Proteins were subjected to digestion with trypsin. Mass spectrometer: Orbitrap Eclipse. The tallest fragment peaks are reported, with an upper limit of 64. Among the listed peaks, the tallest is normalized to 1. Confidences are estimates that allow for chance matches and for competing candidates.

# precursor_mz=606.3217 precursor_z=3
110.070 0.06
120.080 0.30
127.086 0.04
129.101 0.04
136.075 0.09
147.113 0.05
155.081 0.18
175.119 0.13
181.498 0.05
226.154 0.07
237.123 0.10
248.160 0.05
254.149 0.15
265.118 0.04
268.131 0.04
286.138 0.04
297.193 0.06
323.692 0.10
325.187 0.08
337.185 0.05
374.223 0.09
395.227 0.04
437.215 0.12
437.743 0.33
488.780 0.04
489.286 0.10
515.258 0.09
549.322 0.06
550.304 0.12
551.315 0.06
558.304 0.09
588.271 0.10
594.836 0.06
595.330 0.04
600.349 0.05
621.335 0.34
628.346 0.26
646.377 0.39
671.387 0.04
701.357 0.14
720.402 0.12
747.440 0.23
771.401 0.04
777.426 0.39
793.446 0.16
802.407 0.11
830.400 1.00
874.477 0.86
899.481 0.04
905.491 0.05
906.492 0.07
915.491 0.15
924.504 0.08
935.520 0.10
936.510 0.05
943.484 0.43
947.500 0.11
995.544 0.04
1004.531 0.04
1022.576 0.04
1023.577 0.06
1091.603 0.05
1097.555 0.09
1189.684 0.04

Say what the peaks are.
830.400 [b7], 874.477 [y8], 943.484 [b8], 777.426 [y7], 621.335 [y5], 437.743 [y8 2+], 120.080 [imm F], 155.081 [PG internal], 254.149 [PGV internal], 915.491 [a8], 701.357 [b6], 175.119 [y1], 437.215 [y3], 720.402 [y6], 802.407 [a7], 588.271 [b5], 1097.555 [b10], 325.187 [PGVA internal], 771.401 [y14-H2O 2+], 127.086 [PG-CO internal]

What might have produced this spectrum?
TRENSLELPGVAIFDR, 99%
Further peaks fit a co-eluting peptide: TYLHLPPTVFPSTLTK, charge 3, m/z 605.67; its peaks: 147.113 [y1], 248.160 [y2], 265.118 [b2], 515.258 [b4], 549.322 [y5], 628.346 [b5], 646.377 [y6], 793.446 [y7]